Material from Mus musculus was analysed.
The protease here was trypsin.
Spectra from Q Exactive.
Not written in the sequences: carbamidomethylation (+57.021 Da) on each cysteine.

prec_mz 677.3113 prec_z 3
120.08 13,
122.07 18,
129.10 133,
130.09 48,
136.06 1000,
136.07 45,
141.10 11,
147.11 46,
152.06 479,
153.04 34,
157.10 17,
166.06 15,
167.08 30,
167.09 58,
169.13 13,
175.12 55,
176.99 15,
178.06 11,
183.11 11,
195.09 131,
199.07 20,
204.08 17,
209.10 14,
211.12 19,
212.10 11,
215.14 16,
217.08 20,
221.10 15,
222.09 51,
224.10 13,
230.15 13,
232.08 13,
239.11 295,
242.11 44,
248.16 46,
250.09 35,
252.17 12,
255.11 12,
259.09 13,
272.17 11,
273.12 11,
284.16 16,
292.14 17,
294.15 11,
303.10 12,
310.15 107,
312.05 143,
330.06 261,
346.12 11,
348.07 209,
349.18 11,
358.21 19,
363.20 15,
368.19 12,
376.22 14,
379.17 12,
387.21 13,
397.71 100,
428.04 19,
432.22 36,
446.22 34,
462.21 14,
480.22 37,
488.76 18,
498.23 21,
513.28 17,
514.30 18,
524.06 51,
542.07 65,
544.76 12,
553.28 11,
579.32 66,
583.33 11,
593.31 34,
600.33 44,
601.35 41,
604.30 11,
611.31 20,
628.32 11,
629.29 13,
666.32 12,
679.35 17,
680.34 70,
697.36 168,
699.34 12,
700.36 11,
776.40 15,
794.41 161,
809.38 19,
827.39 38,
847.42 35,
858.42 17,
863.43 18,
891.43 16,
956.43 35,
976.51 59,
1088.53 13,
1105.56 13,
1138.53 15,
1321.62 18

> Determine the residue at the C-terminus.
Lysine (K)

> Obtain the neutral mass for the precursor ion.
Using (m/z − 1.00728) × 3, the mass is 2028.912 Da.

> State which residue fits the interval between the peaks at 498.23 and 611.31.
A residue mass of 113.08, that of leucine or isoleucine (L/I), matches the observed gap of 113.08.

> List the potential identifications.
THASTLSEELS(ph)PPSHQTK (very high, 99%)

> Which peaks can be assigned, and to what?
mz,ion
239.11,b2
697.36,y6
794.41,y7
129.10,y1-18
310.15,b3
397.71,y7^2
680.34,b7-18
976.51,y9-98
130.09,y1-17
248.16,y2
147.11,y1
827.39,b8
480.22,b5-18
432.22,y8-98^2
847.42,y16-98^2
956.43,b9
593.31,b6-18
498.23,b5
611.31,b6
211.12,a2
358.21,y3-18
809.38,b8-18
488.76,y9-98^2
863.43,y8-98
513.28,y4
292.14,b3-18
679.35,y6-18
776.40,y7-18
221.10,b2-18
1138.53,b11-98
376.22,y3
1105.56,y10-98
230.15,y2-18
379.17,b4-18
349.18,y6^2
346.12,SEE internal
553.28,y10-98^2

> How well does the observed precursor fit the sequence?
Taking 677.3124 as the calculated m/z, the error equals -1.6 ppm.

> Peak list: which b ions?
b2, b3, b5, b6, b8 and b9.

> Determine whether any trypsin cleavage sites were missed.
There are none.

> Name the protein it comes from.
Nuclear mitotic apparatus protein 1 (Numa1, E9Q7G0), residues 157 to 174.